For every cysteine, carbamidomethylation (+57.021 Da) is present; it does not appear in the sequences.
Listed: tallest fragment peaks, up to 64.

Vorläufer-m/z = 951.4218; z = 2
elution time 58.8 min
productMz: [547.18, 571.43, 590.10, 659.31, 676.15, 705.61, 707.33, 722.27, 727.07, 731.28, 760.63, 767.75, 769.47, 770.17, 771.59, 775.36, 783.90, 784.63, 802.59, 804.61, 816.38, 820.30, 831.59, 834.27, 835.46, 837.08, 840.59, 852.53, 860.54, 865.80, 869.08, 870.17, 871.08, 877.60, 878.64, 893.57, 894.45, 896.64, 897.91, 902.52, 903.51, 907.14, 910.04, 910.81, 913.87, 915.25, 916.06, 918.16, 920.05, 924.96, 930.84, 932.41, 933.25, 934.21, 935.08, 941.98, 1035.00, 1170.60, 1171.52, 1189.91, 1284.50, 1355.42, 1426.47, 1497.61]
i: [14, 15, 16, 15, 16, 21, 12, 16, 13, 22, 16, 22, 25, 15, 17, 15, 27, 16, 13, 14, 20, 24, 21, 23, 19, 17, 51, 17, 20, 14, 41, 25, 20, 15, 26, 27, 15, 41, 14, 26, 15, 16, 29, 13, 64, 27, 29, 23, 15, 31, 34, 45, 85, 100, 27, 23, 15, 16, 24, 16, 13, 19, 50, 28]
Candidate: QDYFSDDGKEVAAASLEG
Conf.: fairly confident, 90%
Modifications: none
Chemical formula: C81H120N20O33
Calculated mass: 1900.8327 Da
Precursor mass error: -1.9 ppm
Intensity explained: 12%
Residues the ladder does not order: Q1-V11, S15-E17
Ions assigned: 547.18 -> y6, 913.87 -> b17²⁺, 1284.50 -> b11, 1355.42 -> b12, 1426.47 -> b13, 1497.61 -> b14

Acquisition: Digestion was done with trypsin. The fragmentation method was CID. The fragment scans are low resolution (about ±0.5 m/z).